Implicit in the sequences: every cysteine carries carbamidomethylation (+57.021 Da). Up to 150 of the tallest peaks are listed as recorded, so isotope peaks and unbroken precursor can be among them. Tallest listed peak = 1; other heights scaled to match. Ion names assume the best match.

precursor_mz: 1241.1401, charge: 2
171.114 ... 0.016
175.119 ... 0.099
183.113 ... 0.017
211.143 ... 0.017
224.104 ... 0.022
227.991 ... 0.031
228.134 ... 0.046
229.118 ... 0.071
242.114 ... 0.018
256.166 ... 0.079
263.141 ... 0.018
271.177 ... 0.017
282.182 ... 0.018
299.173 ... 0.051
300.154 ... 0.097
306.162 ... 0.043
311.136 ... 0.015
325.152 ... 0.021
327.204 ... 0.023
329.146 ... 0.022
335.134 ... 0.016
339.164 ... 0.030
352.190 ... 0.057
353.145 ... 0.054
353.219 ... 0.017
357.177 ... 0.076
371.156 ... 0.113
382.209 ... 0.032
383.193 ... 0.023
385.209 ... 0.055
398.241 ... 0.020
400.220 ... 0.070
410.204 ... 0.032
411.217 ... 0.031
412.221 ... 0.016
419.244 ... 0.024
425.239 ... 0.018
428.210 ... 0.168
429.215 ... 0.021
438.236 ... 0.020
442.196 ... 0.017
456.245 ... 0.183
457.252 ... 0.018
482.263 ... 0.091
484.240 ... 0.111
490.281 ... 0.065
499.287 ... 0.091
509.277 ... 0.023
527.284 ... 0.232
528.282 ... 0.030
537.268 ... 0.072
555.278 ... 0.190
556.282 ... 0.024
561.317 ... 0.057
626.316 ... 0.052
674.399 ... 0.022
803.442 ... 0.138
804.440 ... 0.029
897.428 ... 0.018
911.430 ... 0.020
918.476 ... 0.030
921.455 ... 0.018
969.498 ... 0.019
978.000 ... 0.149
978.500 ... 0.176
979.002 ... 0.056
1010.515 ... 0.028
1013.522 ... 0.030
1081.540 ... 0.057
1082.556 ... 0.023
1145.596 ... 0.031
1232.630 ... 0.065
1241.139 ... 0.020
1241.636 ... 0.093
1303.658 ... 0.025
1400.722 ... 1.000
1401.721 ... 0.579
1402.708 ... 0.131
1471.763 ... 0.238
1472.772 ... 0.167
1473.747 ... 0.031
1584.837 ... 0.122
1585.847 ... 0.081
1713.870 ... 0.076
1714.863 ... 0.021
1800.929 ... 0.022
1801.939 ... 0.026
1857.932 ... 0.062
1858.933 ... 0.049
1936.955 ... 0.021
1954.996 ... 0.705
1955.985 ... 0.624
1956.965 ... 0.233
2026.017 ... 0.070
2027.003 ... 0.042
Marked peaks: 1400.722 -> y13 | 1954.996 -> y19 | 1955.985 -> y19 isotope | 1401.721 -> y13 isotope | 1471.763 -> y14 | 527.284 -> b6 | 555.278 -> internal PGSELA | 456.245 -> b5 | 978.500 -> y19(2+) isotope | 1472.772 -> y14 isotope | 978.000 -> y19(2+) | 803.442 -> y7 | 1584.837 -> y15 | 371.156 -> internal PGSE | 484.240 -> internal PGSEL | 175.119 -> y1 | 300.154 -> internal VEA | 499.287 -> a6 | 1585.847 -> y15 isotope | 256.166 -> b3 | 1713.870 -> y16 | 229.118 -> internal VE | 2026.017 -> y20 | 490.281 -> y4 | 1232.630 -> y11 | 1857.932 -> y18 | 561.317 -> y5 | 1081.540 -> b12 | 979.002 -> y19(2+) 2nd isotope | 385.209 -> b4 | 1858.933 -> y18 isotope | 228.134 -> internal NL | 306.162 -> y2 | 1145.596 -> y10 | 1013.522 -> y20(2+) | 918.476 -> y8 | 528.282 -> b6 isotope | 804.440 -> y7 isotope | 1010.515 -> b11 | 1801.939 -> y17 isotope | 1303.658 -> y12 | 556.282 -> internal PGSELA isotope | 419.244 -> y3 | 509.277 -> b6-H2O | 1800.929 -> y17 | 224.104 -> internal PGS-H2O | 674.399 -> y6 | 1714.863 -> y16 isotope | 1936.955 -> y19-H2O | 438.236 -> b5-H2O | 1241.139 -> prec(2+) | 969.498 -> y19-NH3(2+) | 897.428 -> b10 | 242.114 -> internal PGS | 282.182 -> internal LAP | 457.252 -> b5 isotope | 353.219 -> internal LAPA
First choice: GVVEAAPGSELAPASNLDELAALMR, confident
Chemical formula: C106H177N29O37S
Bond coverage: 21 of 24
Taxon: Myxococcus xanthus
Stretches of unproven order: G1-V3, N16-L17

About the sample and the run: Organism of origin: Myxococcus xanthus DK 1622. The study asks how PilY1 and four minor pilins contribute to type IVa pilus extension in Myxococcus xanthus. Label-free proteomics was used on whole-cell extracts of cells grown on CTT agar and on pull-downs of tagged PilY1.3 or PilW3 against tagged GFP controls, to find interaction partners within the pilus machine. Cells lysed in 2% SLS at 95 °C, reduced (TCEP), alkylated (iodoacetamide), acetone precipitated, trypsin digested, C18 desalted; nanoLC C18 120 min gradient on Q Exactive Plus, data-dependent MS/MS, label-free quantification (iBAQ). The sample: strain: DK1622 derivative. Protease used: trypsin.